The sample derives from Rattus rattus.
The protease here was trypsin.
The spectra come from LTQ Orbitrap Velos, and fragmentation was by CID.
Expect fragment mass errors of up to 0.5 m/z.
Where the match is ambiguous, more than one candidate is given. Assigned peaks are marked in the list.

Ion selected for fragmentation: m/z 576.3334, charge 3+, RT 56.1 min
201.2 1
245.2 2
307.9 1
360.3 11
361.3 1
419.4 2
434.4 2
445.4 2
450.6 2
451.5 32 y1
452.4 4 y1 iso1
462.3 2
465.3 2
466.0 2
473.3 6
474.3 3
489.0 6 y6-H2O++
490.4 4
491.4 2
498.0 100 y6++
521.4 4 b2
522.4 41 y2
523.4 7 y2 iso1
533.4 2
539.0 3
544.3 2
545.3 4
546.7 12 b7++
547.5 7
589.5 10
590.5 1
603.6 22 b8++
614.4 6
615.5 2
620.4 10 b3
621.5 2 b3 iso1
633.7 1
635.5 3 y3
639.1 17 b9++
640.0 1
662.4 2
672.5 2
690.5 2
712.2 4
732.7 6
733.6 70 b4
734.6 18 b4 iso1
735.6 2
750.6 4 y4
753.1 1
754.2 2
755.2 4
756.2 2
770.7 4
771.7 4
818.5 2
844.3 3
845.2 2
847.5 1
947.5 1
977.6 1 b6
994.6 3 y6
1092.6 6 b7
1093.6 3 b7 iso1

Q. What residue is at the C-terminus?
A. K, lysine.

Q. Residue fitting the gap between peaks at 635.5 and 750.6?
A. The gap equals 115.1 and corresponds to aspartate (D), which has a residue mass of 115.0.

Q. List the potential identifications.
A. (itraq8)-SEVLPM(ox)DLAK(itraq8) (prob. 99%)